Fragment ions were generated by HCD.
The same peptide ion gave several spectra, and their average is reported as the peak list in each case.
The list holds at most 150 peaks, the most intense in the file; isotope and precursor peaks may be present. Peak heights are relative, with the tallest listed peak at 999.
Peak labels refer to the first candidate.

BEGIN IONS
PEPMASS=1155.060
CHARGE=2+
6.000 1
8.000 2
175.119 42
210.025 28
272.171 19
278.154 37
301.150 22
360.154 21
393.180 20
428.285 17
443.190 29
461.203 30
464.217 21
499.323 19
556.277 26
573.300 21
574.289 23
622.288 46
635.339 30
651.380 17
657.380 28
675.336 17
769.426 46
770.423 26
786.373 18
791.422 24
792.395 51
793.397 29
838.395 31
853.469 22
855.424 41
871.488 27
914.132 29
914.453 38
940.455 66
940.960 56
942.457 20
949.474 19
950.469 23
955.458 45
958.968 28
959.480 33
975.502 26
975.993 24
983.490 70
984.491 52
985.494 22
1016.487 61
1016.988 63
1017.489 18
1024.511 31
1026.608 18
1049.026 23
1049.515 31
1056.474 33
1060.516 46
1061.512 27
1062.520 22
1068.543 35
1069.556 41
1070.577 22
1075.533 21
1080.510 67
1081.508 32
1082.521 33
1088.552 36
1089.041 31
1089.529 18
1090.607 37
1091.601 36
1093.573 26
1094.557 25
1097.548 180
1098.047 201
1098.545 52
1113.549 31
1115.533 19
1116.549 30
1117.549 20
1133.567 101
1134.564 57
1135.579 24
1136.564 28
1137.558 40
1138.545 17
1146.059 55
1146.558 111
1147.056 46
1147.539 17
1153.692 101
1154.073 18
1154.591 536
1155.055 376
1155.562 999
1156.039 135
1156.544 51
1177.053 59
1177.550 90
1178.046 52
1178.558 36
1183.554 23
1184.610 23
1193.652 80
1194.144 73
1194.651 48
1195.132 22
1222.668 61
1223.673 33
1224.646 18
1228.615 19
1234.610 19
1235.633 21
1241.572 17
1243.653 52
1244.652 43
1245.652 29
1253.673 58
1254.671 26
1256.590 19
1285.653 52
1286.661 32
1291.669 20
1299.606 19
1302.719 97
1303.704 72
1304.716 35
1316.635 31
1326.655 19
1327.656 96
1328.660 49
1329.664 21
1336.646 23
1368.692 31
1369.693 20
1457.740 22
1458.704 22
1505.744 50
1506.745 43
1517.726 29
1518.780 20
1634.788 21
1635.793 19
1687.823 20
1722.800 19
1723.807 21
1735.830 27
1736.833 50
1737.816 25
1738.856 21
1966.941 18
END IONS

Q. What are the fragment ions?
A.
y2: 278.154
internal DGK: 301.150
b3: 360.154
y3: 393.180
b4-H2O: 443.190
b4: 461.203
y4: 464.217
b5-H2O: 556.277
b5: 574.289
y6: 622.288
b6: 675.336
b7-H2O: 786.373
y8: 792.395
y8 M+1: 793.397
b17-H2O++: 914.453
b18-NH3++: 950.469
y9: 955.458
b18++: 958.968
b18++ M+1: 959.480
y18++: 975.502
y18++ M+1: 975.993
b19++: 1016.487
b19++ M+1: 1016.988
b19++ M+2: 1017.489
y19++: 1049.026
y19++ M+1: 1049.515
b9: 1056.474
y10: 1068.543
y10 M+1: 1069.556
y10 M+2: 1070.577
y20-H2O++: 1088.552
y20-H2O++ M+1: 1089.041
y20-H2O++ M+2: 1089.529
y20++: 1097.548
y20++ M+1: 1098.047
y20++ M+2: 1098.545
precursor-H2O++: 1146.059
precursor-NH3++: 1146.558
precursor-NH3++ M+1: 1147.056
precursor-NH3++ M+2: 1147.539
precursor++: 1155.055
precursor++ M+1: 1155.562
y12-H2O: 1235.633
b11: 1241.572
y12: 1253.673
y12 M+1: 1254.671
b12-H2O: 1336.646
y13: 1368.692
y13 M+1: 1369.693
y14: 1505.744
y14 M+1: 1506.745
b13: 1517.726
y15: 1634.788
y15 M+1: 1635.793
b15: 1687.823
y16: 1735.830
y16 M+1: 1736.833
y16 M+2: 1737.816

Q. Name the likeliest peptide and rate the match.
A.
* DPFTLTEHDGKLYGLGTADMK (99%)

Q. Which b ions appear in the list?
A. b3, b4, b5, b6, b9, b11, b13, b15, b18 and b19.